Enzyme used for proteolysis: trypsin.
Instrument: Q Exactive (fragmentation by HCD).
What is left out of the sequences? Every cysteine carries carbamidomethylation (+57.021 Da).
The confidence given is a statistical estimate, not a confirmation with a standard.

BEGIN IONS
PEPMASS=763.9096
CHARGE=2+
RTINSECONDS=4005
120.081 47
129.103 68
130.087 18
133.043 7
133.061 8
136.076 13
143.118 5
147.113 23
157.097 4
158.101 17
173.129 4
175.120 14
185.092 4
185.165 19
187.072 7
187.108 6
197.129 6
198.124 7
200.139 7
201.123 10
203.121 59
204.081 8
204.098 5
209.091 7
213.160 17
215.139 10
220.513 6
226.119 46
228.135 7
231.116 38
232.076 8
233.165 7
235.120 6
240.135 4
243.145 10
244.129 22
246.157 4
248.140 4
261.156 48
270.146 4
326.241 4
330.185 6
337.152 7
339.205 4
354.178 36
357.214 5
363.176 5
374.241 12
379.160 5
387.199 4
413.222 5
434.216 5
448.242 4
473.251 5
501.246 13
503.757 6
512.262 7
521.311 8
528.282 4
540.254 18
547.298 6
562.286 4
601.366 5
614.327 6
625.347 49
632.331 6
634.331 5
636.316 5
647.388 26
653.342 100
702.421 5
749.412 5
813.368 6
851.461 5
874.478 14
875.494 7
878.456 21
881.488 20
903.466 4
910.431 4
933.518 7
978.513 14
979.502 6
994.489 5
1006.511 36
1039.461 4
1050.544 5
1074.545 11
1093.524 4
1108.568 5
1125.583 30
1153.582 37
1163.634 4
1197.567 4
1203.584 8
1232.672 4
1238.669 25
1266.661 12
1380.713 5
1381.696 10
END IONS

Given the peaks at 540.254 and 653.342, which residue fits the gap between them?
The residue matching the gap of 113.088 is leucine or isoleucine (L/I), residue mass 113.084.

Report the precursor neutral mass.
Mass (neutral) 1525.805 Da, computed as (m/z − 1.00728) × 2.

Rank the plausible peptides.
RGYYIPQQFINK
Confidence: 0.99

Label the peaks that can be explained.
F immonium at 120.08 | y1-H2O at 129.10 | y1-NH3 at 130.09 | Y immonium at 136.08 | y1 at 147.11 | y2-H2O at 243.15 | y2-NH3 at 244.13 | y2 at 261.16 | int(IPQ) at 339.21 | int(PQQ) at 354.18 | y3-NH3 at 357.21 | y3 at 374.24 | int(PQQF) at 501.25 | b8(2+) at 503.76 | a4 at 512.26 | y4 at 521.31 | b4 at 540.25 | int(PQQFI) at 614.33 | a5 at 625.35 | b5-NH3 at 636.32 | b5 at 653.34 | y7 at 874.48 | b7 at 878.46 | a8 at 978.51 | b8 at 1006.51 | a9 at 1125.58 | b9 at 1153.58 | a10 at 1238.67 | b10 at 1266.66 | b11 at 1380.71

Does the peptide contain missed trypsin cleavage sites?
1 in total, after R1.

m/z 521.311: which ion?
The identity of the m/z 521.311 peak is y4: the last 4 residues (FINK), charge 1+.